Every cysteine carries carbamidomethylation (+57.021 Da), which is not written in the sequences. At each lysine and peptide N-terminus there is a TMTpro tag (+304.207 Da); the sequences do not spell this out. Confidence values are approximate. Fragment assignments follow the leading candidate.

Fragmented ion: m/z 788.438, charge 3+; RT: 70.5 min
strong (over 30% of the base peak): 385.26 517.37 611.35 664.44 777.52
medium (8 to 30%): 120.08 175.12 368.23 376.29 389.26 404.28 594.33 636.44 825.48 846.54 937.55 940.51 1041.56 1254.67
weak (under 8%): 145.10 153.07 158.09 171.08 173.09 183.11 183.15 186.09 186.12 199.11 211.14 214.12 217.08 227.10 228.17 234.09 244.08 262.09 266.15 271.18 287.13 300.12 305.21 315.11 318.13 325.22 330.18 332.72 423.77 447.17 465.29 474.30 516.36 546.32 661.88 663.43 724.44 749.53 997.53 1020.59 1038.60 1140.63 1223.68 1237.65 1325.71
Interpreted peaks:
* 120.08 = immonium F
* 145.10 = int(TA-CO)
* 158.09 = y1-NH3
* 173.09 = int(TA)
* 175.12 = y1
* 183.15 = int(IP-CO)
* 186.09 = int(AN)
* 186.12 = int(NV-CO)
* 199.11 = int(PE-CO)
* 211.14 = int(IP)
* 214.12 = int(NV)
* 217.08 = int(TD)
* 227.10 = int(PE)
* 234.09 = int(CT-CO)
* 244.08 = int(CT-H2O)
* 262.09 = int(CT)
* 271.18 = y2-NH3
* 287.13 = int(TAN)
* 300.12 = int(TDT-H2O)
* 305.21 = intact tag
* 318.13 = int(TDT)
* 368.23 = y3-NH3
* 376.29 = a1
* 385.26 = y3
* 404.28 = b1
* 447.17 = int(CTAN)
* 517.37 = b2
* 594.33 = y5-NH3
* 611.35 = y5
* 636.44 = a3
* 664.44 = b3
* 724.44 = y6
* 749.53 = a4
* 777.52 = b4
* 825.48 = y7
* 937.55 = b5
* 940.51 = y8
* 1020.59 = b6-H2O
* 1038.60 = b6
* 1041.56 = y9
* 1140.63 = y10
* 1223.68 = b8
* 1237.65 = y11-NH3
* 1254.67 = y11
* 1325.71 = y12
Potential peptides:
- VLFICTANVTDTIPEPLR (secure, 99%)
Modifications: only the fixed ones | Share of listed intensity explained: 87% | Bonds covered: 15 of 17

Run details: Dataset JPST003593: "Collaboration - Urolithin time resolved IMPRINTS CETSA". The sample was prepared from Homo sapiens. Time-resolved IMPRINTS-CETSA was used to profile changes in protein thermal stability and abundance in HEK293 cells treated with urolithin. Cells from three biological replicates treated with DMSO or urolithin for 30 min, 2 h, 6 h and 12 h were heated and multiplexed with TMT16 labels, and each multiplex was fractionated before LC-MS. HEK293 cells treated, heat-challenged (IMPRINTS-CETSA), soluble proteins digested, TMT16-labelled, pooled and fractionated offline; fractions analysed by LC-MS/MS on a Q Exactive. Recorded for this sample: strain: HEK293; material: cells; fraction: 18. Peptides were produced with trypsin as the protease. Data were collected with HCD fragmentation on Q Exactive.